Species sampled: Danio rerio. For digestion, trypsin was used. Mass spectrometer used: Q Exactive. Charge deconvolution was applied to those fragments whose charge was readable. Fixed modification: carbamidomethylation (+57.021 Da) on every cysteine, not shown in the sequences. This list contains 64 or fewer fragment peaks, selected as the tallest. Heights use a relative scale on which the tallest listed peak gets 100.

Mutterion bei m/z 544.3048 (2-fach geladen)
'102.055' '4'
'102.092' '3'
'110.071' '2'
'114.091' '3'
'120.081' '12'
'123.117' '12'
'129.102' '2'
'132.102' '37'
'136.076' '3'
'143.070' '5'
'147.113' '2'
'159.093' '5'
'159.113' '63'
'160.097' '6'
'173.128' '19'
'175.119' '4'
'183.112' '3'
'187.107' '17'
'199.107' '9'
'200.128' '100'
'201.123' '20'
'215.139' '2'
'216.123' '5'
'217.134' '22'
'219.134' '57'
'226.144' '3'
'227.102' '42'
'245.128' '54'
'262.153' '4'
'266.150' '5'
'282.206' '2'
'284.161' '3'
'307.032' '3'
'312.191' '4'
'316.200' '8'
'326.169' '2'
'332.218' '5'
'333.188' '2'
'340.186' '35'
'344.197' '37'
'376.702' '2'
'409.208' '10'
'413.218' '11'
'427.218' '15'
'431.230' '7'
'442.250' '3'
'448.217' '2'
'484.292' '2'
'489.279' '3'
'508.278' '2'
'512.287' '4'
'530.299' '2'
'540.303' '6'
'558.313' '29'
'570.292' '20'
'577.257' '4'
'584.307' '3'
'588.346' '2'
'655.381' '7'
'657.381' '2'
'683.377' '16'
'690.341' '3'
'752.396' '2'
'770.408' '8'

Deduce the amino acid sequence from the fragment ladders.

In neutral form, the 2+ precursor at m/z 544.3048 has a mass of 1086.595 Da.

The y-ion series, read from the C-terminus, with a start of 19.018 (water plus a proton):
y1 132.102: +113.084 = L/I
y2 219.134: +87.032 = S
y3 332.218: +113.084 = L/I
y5 558.313: +226.095 = a gap that may be E + P (this step gives no order)
y6 657.381: +99.068 = V
Remainder from the last y ion to MH+: 430.22 = an unread stretch

b series, N-terminal end first, starting from the mass of a proton (1.007):
b2 187.107: +186.100 = a gap that may be S + V (this step gives no order)
b3 284.161: +97.054 = P
b4 431.230: +147.069 = F
b5 530.299: +99.069 = V

Together the steps give <gap 186.100>PFV<gap 226.095>LSL, with each open stretch written as its mass. Any L could be I.

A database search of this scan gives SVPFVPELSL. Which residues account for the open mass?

The gap of 186.100 is SV, calculated 186.100.
The gap of 226.095 is PE, calculated 226.095.
Peptide mass: 1086.596 Da (calculated).

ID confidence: almost certain, 99%
Fragment annotation: imm(E) (102.055); y1-H2O (114.091); imm(F) (120.081); y1 (132.102); a2 (159.113); b2 (187.107); y2-H2O (201.123); y2 (219.134); b3-H2O (266.150); b3 (284.161); int. VPE (326.169); y3 (332.218); int. PEL (340.186); int. VPF (344.197); b4-H2O (413.218); int. PELS (427.218); b4 (431.230); b5-H2O (512.287); b5 (530.299); y5-H2O (540.303); y5 (558.313); int. PFVPE (570.292); y6 (657.381); int. PFVPEL (683.377)